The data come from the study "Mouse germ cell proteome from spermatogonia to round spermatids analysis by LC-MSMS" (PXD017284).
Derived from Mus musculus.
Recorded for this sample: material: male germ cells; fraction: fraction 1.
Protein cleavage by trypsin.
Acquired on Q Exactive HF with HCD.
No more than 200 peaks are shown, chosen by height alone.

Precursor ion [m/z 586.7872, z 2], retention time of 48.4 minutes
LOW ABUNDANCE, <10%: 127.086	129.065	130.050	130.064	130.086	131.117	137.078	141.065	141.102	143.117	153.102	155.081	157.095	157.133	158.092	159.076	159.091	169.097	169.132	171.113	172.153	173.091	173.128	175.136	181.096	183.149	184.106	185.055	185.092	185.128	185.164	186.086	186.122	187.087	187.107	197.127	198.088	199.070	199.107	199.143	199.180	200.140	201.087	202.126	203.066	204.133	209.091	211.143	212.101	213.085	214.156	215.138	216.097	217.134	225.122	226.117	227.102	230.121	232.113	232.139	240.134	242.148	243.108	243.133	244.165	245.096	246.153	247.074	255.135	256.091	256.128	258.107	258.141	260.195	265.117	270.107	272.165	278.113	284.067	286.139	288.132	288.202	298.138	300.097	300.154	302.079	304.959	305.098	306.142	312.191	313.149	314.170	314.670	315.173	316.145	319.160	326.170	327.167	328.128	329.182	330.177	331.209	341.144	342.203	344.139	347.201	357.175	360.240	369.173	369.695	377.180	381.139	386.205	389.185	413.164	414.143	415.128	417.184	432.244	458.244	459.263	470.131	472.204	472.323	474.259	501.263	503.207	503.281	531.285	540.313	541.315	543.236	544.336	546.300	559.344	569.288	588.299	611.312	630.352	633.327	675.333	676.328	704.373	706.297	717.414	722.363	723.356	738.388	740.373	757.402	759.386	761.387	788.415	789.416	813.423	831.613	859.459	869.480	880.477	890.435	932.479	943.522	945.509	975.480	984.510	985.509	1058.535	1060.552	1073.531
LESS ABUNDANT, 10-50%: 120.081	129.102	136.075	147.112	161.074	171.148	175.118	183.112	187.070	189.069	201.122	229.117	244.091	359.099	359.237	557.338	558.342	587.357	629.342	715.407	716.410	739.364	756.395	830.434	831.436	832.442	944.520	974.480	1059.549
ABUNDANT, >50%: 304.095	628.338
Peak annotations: 175.118 = y1 +R | 288.202 = y2 +L | 359.237 = y3 +A | 531.285 = y5 +GN(+0.98) | 628.338 = y6 +P | 756.395 = y7 +Q | 869.480 = y8 +L | 984.510 = y9 +D | 189.069 = b2 +GM | 304.095 = b3 +D | 158.092 = y1-17 | 611.312 = y6-17 | 739.364 = y7-17 | 161.074 = a2 | 244.091 = GN(+0.98)A internal | 270.107 = PGN(+0.98) internal | 300.154 = N(+0.98)AL internal | 341.144 = PGN(+0.98)A internal | 357.175 = DLQ internal | 245.096 = GN(+0.98)A internal isotope | 305.098 = b3 isotope | 360.240 = y3 isotope | 629.342 = y6 isotope | 740.373 = y7-17 isotope | 757.402 = y7 isotope | 985.509 = y9 isotope
Top hit: GMDLQPGN(+0.98)ALR
P(correct): 99%
Could also be: none
Modifications: deamidation on N8
Chemical formula: C48H81N15O17S
Calculated monoisotopic mass: 1171.5656 Da
Precursor error: -4.9 ppm
Matched intensity: 29%
Bonds covered: 8 of 10
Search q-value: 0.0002
From protein: Leucine-rich repeat-containing protein 47 (Lrrc47, Q505F5)
Measured neutral mass: 1171.560 Da
Stretches of unproven order: G1-M2, G7-N8